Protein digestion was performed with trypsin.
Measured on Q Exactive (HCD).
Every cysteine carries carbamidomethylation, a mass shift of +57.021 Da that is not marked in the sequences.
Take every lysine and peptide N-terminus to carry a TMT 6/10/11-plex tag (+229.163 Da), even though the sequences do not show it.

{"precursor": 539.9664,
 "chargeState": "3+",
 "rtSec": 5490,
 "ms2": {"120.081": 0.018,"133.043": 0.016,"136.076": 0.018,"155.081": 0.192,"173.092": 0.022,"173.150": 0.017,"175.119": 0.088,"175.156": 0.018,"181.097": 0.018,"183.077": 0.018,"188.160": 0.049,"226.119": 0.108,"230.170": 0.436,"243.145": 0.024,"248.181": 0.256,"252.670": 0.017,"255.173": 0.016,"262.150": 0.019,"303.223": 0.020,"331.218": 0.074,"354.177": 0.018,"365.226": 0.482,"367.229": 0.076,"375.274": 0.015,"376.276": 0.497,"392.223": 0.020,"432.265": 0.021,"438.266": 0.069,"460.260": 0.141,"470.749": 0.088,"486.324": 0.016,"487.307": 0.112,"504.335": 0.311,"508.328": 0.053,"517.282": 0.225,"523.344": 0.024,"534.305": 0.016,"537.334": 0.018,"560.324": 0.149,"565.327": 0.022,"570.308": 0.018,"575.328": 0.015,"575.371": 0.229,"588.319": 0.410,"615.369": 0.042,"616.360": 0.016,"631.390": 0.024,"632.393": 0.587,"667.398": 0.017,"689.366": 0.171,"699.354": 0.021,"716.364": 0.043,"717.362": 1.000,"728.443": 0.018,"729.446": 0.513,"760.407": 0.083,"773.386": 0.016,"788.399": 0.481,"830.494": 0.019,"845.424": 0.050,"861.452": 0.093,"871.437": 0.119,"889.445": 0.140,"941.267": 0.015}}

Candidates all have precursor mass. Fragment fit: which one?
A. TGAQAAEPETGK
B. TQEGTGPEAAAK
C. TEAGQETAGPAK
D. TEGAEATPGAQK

TEGAEATPGAQK, candidate D. Looking at matched b and y ions, we get 2 for A, 3 for B, 6 for C and 15 for D.

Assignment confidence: secure
Fragment ions: y1 376.276; y2 504.335; y2++ 252.670; y3 575.371; y4 632.393; y5 729.446; y5++ 365.226; y6 830.494; b1 331.218; b2 460.260; b3 517.282; b4 588.319; b5 717.362; b6 788.399; b7 889.445; y2-H2O 486.324; y2-NH3 487.307; y4-NH3 615.369; b4-H2O 570.308; b5-H2O 699.354; b7-H2O 871.437; a1 303.223; a2 432.265; a4 560.324; a5 689.366; a6 760.407; a7 861.452; int PG 155.081; int AT 173.092; int PGA 226.119; int PGAQ 354.177; cleaved tag 230.170